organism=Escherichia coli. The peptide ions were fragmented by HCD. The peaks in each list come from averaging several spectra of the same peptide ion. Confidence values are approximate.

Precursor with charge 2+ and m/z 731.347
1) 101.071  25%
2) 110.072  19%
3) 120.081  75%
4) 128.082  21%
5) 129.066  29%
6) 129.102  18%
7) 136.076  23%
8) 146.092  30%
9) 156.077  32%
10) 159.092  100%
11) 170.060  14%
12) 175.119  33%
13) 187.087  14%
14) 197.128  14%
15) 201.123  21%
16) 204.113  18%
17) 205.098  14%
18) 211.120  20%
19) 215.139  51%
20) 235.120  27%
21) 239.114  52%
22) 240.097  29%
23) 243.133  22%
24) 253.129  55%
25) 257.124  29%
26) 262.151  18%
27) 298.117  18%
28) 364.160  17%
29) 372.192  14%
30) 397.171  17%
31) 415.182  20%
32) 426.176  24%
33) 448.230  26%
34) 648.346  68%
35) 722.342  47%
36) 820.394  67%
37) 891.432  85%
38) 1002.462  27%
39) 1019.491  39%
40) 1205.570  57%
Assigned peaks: 159.09 immonium W, 891.43 y8, 648.35 y5, 820.39 y7, 1205.57 y10, 239.11 b2-H2O, 722.34 parent-H2O^2, 1019.49 y9, 175.12 y1, 240.10 b2-NH3, 257.12 b2, 129.07 internal AG, 1002.46 y9-NH3, 448.23 y3, 101.07 a1, 426.18 b3-NH3, 201.12 internal SI, 262.15 y2
Candidate sequences:
1. QQWQAGDSIWSR, 99%
Modified residues: none
Elemental formula: C64H92N20O20
Calculated monoisotopic mass: 1460.6797 Da
Source protein: Maltoporin (lamB, P02943)
Stretches of unproven order: G6-D7, S8-I9